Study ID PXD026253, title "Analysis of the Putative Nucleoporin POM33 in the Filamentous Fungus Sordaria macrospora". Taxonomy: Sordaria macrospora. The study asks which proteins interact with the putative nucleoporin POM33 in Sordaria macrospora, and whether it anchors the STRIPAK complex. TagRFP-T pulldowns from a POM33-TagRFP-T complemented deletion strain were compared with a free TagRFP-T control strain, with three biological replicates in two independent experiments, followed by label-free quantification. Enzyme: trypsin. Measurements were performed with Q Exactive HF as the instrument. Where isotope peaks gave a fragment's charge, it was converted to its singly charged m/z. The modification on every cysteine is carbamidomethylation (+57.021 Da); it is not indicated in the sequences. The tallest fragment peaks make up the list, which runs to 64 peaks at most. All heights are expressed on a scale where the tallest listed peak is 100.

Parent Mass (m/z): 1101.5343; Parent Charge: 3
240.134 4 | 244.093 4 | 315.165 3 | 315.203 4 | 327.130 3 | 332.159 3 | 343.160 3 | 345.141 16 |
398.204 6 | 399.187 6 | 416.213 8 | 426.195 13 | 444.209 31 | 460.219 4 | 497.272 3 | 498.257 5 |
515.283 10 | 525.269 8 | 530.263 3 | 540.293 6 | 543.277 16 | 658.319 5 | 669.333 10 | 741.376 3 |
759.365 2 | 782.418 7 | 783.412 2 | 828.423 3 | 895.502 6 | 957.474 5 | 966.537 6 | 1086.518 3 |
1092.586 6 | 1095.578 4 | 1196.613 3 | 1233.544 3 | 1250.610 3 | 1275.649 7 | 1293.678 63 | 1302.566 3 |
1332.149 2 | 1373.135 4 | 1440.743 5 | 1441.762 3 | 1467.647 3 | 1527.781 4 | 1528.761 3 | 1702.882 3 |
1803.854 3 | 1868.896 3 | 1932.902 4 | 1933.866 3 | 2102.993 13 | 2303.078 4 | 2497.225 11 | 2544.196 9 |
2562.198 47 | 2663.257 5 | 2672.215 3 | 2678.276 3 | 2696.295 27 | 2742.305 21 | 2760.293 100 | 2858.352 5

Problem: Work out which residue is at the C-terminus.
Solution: That is lysine (K).

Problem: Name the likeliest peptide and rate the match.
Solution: VTGADVPTPYAQGLEEM(+15.99)SFPTEALIENHAAK (almost certain, 99%)

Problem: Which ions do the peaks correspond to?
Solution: [(240.134, "b3-H2O"), (244.093, "internal EN"), (332.159, "internal PYA"), (343.160, "internal GADV"), (345.141, "internal TGAD"), (399.187, "internal PTEA"), (416.213, "a5"), (426.195, "b5-H2O"), (444.209, "b5"), (460.219, "internal PYAQ"), (515.283, "a6"), (525.269, "b6-H2O"), (530.263, "internal PTPYA"), (540.293, "y5"), (543.277, "b6"), (658.319, "internal PTPYAQ"), (669.333, "y6"), (741.376, "b8"), (782.418, "y7"), (895.502, "y8"), (966.537, "y9"), (1095.578, "y10"), (1196.613, "y11"), (1275.649, "y12-H2O"), (1293.678, "y12"), (1332.149, "y24^2"), (1440.743, "y13"), (1527.781, "y14"), (1803.854, "y16"), (1868.896, "y17-CH4SO"), (1932.902, "y17"), (2102.993, "y19"), (2544.196, "y23-H2O"), (2562.198, "y23"), (2663.257, "y24"), (2742.305, "y25-H2O"), (2760.293, "y25")]

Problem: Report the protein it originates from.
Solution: Pyruvate dehydrogenase E1 component subunit beta (SMACR_01215, A0A8S8ZN94), residues 344 to 374.

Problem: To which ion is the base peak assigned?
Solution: The peak at m/z 2760.293 belongs to y25, i.e. the last 25 residues (PTPYAQGLEEMSFPTEALIENHAAK), charge 1+.

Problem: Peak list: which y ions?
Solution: y5, y6, y7, y8, y9, y10, y11, y12, y13, y14, y16, y17, y19, y23, y24 and y25.

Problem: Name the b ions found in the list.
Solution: b5, b6 and b8.